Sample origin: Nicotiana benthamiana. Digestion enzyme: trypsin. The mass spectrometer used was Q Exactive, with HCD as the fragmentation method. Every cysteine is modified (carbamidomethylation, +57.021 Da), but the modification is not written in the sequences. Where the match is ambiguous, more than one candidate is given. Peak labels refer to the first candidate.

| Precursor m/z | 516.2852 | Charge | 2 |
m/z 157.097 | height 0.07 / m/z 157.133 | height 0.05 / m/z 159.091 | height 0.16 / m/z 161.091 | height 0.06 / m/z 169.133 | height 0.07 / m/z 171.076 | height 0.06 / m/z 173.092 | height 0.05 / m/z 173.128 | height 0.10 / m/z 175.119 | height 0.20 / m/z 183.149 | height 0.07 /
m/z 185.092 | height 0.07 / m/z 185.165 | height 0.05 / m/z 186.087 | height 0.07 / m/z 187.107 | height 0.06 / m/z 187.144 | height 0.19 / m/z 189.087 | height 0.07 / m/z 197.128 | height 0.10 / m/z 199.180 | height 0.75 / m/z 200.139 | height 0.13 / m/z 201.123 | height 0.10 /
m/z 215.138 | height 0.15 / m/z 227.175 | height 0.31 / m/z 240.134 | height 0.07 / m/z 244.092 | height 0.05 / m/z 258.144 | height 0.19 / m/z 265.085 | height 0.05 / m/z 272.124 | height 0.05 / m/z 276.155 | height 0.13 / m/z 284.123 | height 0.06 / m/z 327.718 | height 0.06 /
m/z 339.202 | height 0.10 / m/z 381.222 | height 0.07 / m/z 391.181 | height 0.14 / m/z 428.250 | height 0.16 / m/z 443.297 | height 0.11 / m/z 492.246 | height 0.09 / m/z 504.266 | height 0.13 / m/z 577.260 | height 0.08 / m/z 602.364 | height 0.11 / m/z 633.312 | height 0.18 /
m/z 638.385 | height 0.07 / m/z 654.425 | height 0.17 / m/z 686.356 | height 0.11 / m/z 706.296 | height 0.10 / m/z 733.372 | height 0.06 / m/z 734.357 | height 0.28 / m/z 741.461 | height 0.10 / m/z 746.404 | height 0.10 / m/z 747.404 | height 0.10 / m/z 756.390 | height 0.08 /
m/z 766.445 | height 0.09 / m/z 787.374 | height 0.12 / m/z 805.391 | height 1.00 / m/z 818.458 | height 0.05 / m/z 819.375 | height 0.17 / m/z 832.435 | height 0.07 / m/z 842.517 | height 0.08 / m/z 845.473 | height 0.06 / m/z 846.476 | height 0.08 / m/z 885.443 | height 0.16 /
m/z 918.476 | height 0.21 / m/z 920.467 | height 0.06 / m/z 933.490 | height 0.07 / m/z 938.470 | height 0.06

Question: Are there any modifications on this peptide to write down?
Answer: No modification to report.

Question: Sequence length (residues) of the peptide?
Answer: Number of residues: 9.

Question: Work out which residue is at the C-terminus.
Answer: Lysine, symbol K.

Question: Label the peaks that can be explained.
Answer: 276.16 y2+ +EK; 391.18 y3+ +D; 504.27 y4+ +L; 633.31 y5+ +E; 734.36 y6+ +T; 805.39 y7+ +A; 918.48 y8+ +L; 227.18 b2+ +LL; 258.14 y2-H2O+; 787.37 y7-H2O+; 199.18 a2+; 173.09 internal AT

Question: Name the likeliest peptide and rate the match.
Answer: LLATELDEK
Posterior probability: 0.99

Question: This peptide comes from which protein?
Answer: UDP-galactose transporter 2-like (LOC104244265, A0A1U7Y7P1, Nicotiana sylvestris), residues 329 to 337 (shared; other genes: 1).

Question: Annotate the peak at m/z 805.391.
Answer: At m/z 805.391 the ion is y7+, which denotes the last 7 residues (ATELDEK), charge 1+.